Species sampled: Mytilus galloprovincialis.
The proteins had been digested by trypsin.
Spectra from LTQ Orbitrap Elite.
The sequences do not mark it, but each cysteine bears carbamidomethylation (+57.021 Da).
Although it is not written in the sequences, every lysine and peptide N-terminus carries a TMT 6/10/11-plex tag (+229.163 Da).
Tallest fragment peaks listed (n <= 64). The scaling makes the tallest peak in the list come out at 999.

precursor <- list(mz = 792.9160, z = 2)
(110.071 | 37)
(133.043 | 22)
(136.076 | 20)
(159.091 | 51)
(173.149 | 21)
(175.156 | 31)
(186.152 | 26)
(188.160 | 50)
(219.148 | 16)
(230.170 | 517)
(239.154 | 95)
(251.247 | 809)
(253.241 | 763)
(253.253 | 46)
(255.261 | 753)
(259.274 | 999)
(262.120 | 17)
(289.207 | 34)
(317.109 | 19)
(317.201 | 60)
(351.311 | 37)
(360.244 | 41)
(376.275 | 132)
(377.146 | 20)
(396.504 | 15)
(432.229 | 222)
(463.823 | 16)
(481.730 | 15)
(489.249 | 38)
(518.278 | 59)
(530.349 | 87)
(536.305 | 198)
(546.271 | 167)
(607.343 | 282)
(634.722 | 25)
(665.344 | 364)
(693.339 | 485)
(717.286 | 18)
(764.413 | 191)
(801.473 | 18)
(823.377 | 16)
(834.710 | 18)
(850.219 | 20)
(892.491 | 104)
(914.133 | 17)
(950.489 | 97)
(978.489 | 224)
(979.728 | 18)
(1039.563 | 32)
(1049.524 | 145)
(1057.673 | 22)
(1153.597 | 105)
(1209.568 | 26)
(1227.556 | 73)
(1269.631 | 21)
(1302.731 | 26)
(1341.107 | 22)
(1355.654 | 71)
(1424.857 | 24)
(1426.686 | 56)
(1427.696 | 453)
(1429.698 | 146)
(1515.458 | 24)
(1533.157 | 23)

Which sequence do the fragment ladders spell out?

The precursor at m/z 792.9160, charge 2+, has a neutral mass of 1583.817 Da.

y ions read from the C-terminal end; the starting point is water plus a proton (19.018):
y1 376.275: +357.257 = K(+229.16)
y2 536.305: +160.030 = C(+57.02)
y3 607.343: +71.038 = A
y5 892.491: +285.148 = tentatively E + R, or V + W, order unknown
y6 1039.563: +147.072 = F
y? 1153.597: +114.034 = perhaps N, or G + G
From the final y ion to the whole peptide (MH+): 431.23 = tentatively A + M, or D + S, after taking off the terminal +229.16, order unknown

b series, read from the N-terminus, starting from a proton (1.007):
b1 317.201: +316.194 = S with the terminal +229.16
b2 432.229: +115.028 = D
b3 489.249: +57.020 = G
b4 546.271: +57.022 = G
b5 693.339: +147.068 = F
b7 978.489: +285.150 = tentatively E + R, or V + W, order unknown
b8 1049.524: +71.035 = A
Difference between MH+ less water and the last b ion: 517.29 = tentatively C(+57.02) + K(+229.16), order unknown

These steps get as far as SDGGF<285.150>ACK, leaving the gaps open.

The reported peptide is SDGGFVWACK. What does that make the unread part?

285.150 Da is VW, whose residues add up to 285.148.
Total: 1583.817 Da calculated, 1583.817 Da from the precursor.

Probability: 99%
Fragment assignments:
133.043	imm C(cam)
159.091	imm W
230.170	whole tag
262.120	internal GGF
289.207	a1
317.201	b1
376.275	y1
377.146	internal DGGF
432.229	b2
489.249	b3
518.278	a4
536.305	y2
546.271	b4
607.343	y3
665.344	a5
693.339	b5
892.491	y5
950.489	a7
978.489	b7
1039.563	y6
1049.524	b8
1153.597	y8